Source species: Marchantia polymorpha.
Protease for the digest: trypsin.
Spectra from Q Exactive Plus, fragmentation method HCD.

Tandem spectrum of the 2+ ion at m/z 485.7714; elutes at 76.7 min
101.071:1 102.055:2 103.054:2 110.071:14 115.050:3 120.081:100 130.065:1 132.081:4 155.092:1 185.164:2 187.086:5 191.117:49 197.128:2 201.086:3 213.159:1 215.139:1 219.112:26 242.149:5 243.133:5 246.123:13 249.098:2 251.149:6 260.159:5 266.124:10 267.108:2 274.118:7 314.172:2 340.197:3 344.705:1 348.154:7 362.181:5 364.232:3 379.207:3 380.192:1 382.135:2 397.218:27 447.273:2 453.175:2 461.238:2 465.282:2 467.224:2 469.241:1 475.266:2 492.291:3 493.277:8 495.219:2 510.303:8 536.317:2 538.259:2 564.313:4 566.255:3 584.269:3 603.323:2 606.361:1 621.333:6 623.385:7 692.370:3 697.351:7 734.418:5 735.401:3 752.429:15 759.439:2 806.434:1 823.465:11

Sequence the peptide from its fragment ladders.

Since the precursor at m/z 485.7714 has charge 2+, its neutral mass is 969.528 Da.

y series read C-terminus first; origin at water plus a proton (19.018):
y2 260.159: +241.141 = a gap that may be L/I + Q (this step gives no order)
y3 397.218: +137.059 = H
y4 510.303: +113.085 = L/I
y5 623.385: +113.082 = L/I
y6 752.429: +129.044 = E
y7 823.465: +71.036 = A
Taking the last y ion from MH+ leaves 147.07 = F

With a proton (1.007) as the starting point, the b ladder from the N-terminus reads:
b2 219.112: +218.105 = a gap that may be A + F (this step gives no order)
b3 348.154: +129.042 = E
b4 461.238: +113.084 = L/I

Putting the steps together: FAELLH<241.141>. This is not a full sequence. L stands for leucine or isoleucine, which have the same mass.

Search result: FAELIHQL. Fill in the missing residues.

Gap 241.141 -> QL (241.143)
Total: 969.528 Da calculated, 969.528 Da from the precursor.

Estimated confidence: 99%
What each peak is: 101.071 -> Q immonium, 102.055 -> E immonium, 110.071 -> H immonium, 120.081 -> F immonium, 191.117 -> a2, 201.086 -> internal AE, 219.112 -> b2, 242.149 -> y2-H2O, 243.133 -> y2-NH3, 251.149 -> internal IH, 260.159 -> y2, 266.124 -> internal HQ, 314.172 -> internal AEL, 348.154 -> b3, 364.232 -> internal LIH, 379.207 -> y3-H2O, 380.192 -> y3-NH3, 397.218 -> y3, 461.238 -> b4, 492.291 -> y4-H2O, 493.277 -> y4-NH3, 510.303 -> y4, 606.361 -> y5-NH3, 623.385 -> y5, 734.418 -> y6-H2O, 735.401 -> y6-NH3, 752.429 -> y6, 806.434 -> y7-NH3, 823.465 -> y7
Likely co-fragmented peptide: SWLDEHAL/2 at m/z 485.74, with 274.118 -> b2, 340.197 -> y3, 469.241 -> y4, 584.269 -> y5, 697.351 -> y6